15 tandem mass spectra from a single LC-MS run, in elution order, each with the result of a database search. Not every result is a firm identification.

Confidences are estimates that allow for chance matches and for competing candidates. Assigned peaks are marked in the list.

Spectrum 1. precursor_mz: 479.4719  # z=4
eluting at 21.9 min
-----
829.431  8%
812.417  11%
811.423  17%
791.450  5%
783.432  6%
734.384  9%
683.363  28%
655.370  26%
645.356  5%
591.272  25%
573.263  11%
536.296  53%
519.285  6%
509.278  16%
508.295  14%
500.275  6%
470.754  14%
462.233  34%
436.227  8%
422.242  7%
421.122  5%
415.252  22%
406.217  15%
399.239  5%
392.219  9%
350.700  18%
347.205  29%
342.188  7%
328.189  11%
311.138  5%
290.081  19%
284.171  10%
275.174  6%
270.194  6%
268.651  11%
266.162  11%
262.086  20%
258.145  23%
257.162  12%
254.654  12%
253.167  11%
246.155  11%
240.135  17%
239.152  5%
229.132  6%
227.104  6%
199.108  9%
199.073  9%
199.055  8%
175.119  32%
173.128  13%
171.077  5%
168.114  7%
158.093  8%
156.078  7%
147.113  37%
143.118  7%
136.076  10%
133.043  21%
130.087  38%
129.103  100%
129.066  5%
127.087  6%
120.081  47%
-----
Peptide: unidentified
Precursor neutral mass: 1913.858 Da

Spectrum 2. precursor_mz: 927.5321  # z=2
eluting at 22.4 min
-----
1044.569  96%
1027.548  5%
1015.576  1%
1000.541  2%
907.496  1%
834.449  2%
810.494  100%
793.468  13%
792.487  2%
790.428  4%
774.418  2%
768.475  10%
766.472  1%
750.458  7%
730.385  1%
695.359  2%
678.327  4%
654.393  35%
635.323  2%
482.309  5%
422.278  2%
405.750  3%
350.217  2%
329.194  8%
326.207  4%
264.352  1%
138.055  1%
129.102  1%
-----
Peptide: unassigned
Precursor neutral mass: 1853.050 Da

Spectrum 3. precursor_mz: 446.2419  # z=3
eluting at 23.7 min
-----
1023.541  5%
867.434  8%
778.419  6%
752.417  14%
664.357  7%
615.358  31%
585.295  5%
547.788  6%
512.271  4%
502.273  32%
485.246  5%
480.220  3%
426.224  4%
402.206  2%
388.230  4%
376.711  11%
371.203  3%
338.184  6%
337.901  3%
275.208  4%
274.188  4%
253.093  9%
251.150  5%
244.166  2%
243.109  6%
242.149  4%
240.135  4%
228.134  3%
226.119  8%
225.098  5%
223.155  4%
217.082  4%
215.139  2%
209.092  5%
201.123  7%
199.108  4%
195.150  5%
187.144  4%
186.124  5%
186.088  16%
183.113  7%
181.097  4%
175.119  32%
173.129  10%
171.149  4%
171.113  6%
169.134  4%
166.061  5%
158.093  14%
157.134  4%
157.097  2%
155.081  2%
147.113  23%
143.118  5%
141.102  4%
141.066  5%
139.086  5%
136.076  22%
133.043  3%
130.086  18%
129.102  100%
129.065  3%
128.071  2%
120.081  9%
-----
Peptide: no confident match
Precursor neutral mass: 1335.704 Da

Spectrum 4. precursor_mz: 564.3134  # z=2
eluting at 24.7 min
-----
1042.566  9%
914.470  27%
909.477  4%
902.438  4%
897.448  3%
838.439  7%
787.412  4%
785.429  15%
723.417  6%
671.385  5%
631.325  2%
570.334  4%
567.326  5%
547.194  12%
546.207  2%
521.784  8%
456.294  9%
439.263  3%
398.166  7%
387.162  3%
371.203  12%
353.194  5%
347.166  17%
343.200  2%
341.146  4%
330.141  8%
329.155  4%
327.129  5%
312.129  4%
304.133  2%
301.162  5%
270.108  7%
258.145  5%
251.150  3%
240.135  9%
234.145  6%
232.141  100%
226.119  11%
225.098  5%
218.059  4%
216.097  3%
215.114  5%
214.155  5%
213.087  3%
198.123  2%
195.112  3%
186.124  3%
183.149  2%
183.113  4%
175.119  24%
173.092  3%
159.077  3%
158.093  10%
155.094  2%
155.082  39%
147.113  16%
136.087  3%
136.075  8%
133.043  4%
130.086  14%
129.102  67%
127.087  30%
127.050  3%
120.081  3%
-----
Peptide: not identified
Precursor neutral mass: 1126.612 Da

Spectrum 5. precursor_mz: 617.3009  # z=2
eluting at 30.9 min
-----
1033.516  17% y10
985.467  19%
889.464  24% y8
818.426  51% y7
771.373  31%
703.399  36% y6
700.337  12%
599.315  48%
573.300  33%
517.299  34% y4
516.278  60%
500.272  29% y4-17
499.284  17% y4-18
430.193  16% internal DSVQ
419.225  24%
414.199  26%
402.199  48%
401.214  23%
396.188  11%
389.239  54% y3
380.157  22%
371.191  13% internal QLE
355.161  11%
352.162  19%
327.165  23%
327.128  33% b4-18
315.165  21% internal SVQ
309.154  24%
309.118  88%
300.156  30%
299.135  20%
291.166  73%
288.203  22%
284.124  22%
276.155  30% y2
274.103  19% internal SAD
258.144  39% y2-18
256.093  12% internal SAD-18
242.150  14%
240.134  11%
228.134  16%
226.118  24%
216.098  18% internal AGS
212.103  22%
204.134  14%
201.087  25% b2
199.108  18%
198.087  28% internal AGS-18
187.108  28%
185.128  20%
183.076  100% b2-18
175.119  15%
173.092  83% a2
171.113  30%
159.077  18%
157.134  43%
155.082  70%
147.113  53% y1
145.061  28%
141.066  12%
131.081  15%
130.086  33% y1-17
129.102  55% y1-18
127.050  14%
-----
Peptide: EAGSADSVQLEK
Confidence: 99%
Also possible: n/a
Monoisotopic mass: 1232.5885 Da | Taxon: Treponema denticola | Precursor neutral mass: 1232.587 Da

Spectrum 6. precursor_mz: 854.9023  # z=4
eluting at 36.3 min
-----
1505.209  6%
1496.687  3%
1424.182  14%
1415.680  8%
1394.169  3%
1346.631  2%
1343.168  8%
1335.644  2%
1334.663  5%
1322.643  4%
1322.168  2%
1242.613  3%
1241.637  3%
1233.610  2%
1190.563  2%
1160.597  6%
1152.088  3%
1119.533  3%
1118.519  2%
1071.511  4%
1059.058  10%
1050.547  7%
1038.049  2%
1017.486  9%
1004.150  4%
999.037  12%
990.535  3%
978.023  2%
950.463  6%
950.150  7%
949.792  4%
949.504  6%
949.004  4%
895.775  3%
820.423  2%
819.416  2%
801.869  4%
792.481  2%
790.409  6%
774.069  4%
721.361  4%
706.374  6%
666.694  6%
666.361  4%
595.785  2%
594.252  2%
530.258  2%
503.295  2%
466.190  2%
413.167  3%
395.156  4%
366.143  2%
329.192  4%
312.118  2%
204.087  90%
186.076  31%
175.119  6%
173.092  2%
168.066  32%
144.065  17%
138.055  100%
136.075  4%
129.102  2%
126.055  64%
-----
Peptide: no reliable match
Precursor neutral mass: 3415.580 Da

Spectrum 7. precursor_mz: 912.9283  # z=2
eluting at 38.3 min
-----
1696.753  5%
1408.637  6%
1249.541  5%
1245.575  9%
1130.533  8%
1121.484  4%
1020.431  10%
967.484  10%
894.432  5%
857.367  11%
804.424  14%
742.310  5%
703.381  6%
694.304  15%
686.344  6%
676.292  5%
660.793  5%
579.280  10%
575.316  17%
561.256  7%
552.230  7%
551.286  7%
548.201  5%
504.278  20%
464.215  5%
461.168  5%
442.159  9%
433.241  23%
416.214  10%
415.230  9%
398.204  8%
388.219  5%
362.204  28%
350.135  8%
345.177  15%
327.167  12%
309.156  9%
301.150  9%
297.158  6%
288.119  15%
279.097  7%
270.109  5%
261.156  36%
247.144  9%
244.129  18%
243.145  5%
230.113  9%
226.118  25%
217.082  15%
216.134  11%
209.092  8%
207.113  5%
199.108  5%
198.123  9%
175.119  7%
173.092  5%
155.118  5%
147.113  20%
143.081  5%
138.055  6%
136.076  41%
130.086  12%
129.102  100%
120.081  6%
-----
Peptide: none found
Precursor neutral mass: 1823.842 Da

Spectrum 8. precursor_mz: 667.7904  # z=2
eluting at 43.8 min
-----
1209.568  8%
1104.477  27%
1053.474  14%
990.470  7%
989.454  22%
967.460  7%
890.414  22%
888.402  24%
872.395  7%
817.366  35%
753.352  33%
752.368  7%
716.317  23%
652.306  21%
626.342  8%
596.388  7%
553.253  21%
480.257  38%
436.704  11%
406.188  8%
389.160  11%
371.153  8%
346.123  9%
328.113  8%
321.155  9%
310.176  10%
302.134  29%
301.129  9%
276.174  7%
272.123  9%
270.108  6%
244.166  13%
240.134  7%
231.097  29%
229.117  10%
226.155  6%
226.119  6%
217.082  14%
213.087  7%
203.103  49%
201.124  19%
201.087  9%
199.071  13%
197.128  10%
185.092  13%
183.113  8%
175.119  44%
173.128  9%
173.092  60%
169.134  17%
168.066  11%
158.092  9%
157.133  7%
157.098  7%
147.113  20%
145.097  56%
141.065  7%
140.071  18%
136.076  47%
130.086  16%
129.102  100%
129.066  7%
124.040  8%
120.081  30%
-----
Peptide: none found
Precursor neutral mass: 1333.566 Da

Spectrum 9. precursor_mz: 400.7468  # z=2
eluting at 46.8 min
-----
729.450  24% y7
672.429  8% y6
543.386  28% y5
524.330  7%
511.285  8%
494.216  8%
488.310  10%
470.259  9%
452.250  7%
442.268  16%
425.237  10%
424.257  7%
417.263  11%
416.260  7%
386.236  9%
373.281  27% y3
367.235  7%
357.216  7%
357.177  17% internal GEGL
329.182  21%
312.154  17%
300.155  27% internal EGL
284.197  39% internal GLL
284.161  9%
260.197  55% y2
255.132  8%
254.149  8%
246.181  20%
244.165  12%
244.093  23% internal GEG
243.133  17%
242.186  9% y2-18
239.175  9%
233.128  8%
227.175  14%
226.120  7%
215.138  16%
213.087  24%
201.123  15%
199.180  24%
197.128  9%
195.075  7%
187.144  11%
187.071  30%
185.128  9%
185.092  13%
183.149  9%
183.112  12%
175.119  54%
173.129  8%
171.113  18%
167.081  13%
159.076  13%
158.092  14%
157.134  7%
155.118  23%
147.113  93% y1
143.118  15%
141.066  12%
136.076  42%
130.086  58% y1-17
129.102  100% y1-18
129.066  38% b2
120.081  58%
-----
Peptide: AGEGLLLK
Confidence: 95%
Also possible: n/a
Monoisotopic mass: 799.4804 Da | Taxon: Treponema denticola | Precursor neutral mass: 799.479 Da

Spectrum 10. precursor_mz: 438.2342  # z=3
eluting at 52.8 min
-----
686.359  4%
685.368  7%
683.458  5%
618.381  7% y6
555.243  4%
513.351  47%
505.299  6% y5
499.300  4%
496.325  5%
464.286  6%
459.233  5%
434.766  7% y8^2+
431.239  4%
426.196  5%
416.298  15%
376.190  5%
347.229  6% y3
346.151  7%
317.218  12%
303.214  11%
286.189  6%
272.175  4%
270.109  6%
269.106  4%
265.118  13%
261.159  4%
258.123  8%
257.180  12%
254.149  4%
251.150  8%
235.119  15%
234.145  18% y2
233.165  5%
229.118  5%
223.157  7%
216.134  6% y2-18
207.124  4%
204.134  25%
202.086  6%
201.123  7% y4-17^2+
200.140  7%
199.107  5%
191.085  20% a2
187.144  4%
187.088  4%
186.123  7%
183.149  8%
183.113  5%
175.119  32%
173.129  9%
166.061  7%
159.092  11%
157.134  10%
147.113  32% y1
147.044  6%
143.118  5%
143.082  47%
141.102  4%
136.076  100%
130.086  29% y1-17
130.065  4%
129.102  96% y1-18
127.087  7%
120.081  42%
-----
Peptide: SMEPHIISAISK
Confidence: 80%
Also possible: none of these [20%]
Precursor neutral mass: 1311.681 Da
Probable second peptide in the scan: KAWIEGIPLKR [z=3] - y1 175.119, b2 200.140, y2 303.214, y3 416.298, b4 499.300, y4 513.351, y6 683.458, b6 685.368

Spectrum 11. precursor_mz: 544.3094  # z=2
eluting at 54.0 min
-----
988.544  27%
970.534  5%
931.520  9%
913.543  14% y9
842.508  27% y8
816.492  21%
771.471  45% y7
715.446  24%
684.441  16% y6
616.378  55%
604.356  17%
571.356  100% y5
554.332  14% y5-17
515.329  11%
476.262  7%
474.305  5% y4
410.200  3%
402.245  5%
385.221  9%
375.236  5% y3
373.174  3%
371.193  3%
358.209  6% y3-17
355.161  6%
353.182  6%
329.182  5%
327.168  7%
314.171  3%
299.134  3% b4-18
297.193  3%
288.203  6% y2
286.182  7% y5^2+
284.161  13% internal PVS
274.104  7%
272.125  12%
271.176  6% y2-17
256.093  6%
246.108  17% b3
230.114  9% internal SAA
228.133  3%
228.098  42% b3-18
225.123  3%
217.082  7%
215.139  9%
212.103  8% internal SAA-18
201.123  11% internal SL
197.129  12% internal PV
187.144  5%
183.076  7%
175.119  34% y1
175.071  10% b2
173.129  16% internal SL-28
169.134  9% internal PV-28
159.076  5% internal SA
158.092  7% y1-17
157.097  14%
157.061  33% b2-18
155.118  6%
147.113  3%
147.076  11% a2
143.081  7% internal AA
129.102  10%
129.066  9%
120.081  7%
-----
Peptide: SSAASLPVSLR
Confidence: 99%
Also possible: n/a
Monoisotopic mass: 1086.6033 Da | Taxon: Treponema denticola | Precursor neutral mass: 1086.604 Da

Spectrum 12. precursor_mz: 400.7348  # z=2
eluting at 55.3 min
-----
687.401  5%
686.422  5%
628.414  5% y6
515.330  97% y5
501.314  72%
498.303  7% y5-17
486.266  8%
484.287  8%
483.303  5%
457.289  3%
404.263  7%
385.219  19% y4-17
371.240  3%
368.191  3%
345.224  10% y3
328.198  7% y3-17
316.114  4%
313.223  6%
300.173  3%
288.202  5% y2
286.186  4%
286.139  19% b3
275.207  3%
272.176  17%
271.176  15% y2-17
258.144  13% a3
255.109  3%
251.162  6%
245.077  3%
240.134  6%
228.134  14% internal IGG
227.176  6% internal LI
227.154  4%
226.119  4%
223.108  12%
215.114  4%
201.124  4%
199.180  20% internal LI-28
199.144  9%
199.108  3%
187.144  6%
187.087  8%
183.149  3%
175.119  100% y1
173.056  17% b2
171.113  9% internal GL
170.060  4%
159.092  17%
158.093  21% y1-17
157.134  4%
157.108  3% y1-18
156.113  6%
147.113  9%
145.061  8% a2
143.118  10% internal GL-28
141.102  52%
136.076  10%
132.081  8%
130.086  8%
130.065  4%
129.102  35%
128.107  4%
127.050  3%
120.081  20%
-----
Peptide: DGLIGGLR
Confidence: 70%
Also possible: none of these [30%]
Precursor neutral mass: 799.455 Da

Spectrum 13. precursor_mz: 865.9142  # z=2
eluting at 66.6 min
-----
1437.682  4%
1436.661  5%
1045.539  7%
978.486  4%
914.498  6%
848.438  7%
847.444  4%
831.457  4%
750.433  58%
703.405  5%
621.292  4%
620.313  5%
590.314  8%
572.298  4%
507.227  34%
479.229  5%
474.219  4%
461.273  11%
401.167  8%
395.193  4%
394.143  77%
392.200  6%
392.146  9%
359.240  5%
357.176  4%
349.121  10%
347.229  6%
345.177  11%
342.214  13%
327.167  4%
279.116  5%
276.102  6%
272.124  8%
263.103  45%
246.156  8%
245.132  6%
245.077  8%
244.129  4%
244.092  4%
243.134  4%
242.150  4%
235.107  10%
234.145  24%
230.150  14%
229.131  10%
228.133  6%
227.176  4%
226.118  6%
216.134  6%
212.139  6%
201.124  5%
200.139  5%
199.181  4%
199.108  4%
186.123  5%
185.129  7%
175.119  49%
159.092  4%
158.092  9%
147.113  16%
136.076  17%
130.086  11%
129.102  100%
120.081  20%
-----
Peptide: no reliable match
Precursor neutral mass: 1729.814 Da

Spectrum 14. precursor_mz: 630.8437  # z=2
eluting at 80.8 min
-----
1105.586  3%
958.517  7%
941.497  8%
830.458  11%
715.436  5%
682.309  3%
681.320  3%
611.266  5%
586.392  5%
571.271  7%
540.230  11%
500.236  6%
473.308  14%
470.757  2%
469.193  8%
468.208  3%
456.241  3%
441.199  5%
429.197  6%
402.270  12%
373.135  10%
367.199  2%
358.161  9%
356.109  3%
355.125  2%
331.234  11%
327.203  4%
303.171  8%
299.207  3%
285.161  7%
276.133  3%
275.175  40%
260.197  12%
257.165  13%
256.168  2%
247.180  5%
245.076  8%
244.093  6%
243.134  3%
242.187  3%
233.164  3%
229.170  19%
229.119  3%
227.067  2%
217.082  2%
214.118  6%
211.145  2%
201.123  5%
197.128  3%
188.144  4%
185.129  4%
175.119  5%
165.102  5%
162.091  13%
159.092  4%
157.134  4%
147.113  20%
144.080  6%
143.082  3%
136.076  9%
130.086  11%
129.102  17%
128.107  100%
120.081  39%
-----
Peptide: unassigned
Precursor neutral mass: 1259.673 Da

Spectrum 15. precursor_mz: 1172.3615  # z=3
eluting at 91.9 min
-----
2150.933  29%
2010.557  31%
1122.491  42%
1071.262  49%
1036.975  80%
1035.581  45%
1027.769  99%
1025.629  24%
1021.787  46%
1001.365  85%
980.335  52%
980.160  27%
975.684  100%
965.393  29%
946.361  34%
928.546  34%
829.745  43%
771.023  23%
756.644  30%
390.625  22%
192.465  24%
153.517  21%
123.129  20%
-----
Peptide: unidentified
Precursor neutral mass: 3514.063 Da

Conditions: Source organism: Treponema denticola ATCC 35405. Enzyme: trypsin. What were the spectra measured on? Q Exactive.